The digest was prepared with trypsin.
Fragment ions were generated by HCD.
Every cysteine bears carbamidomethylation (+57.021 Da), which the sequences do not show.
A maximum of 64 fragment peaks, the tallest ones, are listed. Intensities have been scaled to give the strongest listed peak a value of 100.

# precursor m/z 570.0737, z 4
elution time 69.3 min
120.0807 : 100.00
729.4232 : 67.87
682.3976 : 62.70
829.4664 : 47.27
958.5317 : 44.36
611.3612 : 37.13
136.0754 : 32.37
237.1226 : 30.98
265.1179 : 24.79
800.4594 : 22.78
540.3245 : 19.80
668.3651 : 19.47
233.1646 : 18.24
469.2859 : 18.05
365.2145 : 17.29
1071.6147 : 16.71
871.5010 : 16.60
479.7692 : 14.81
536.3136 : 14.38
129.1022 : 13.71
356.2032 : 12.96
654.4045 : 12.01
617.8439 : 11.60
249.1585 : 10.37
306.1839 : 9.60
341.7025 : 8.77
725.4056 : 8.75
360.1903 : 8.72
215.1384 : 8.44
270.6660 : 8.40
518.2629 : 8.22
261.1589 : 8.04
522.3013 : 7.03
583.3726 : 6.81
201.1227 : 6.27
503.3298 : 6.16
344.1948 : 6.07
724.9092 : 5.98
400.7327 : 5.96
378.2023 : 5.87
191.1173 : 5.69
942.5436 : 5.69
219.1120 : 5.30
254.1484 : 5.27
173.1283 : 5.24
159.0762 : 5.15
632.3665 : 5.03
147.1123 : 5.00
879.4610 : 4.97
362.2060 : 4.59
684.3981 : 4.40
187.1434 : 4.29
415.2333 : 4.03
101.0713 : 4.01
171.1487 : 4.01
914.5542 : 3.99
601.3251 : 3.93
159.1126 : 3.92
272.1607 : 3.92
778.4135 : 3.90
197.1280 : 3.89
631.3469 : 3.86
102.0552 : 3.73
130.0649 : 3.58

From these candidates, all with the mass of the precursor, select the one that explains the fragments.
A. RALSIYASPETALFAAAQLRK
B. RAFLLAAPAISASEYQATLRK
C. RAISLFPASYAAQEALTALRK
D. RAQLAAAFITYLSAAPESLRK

D (RAQLAAAFITYLSAAPESLRK). Ion matches (b and y): 1 for A, 1 for B, 1 for C and 27 for D.

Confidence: 99%
Explained peaks:
y1: 147.1123
y4: 503.3298
y5: 632.3665
y6: 729.4232
y6 2+: 365.2145
y7: 800.4594
y7 2+: 400.7327
y8: 871.5010
y9: 958.5317
y9 2+: 479.7692
y10: 1071.6147
y10 2+: 536.3136
y11 2+: 617.8439
y12 2+: 668.3651
y13 2+: 724.9092
b3: 356.2032
b4: 469.2859
b5: 540.3245
b5 2+: 270.6660
b6: 611.3612
b6 2+: 306.1839
b7: 682.3976
b7 2+: 341.7025
b8: 829.4664
b8 2+: 415.2333
b9: 942.5436
b10 2+: 522.3013
y1-H2O: 129.1022
b17-NH3 2+: 879.4610
a7: 654.4045
a9: 914.5542
int(SA): 159.0762
int(LS-CO): 173.1283
int(IT-CO): 187.1434
int(AF-CO): 191.1173
int(IT-H2O): 197.1280
int(LS): 201.1227
int(IT): 215.1384
int(AF): 219.1120
int(FI-CO): 233.1646
int(TY-CO): 237.1226
int(LSA-H2O): 254.1484
int(FI): 261.1589
int(TY): 265.1179
int(LSA): 272.1607
int(FIT-H2O): 344.1948
int(ITY-H2O): 360.1903
int(FIT): 362.2060
int(ITY): 378.2023
immonium Q: 101.0713
immonium E: 102.0552
immonium F: 120.0807
immonium Y: 136.0754
y13 2+ iso1: 725.4056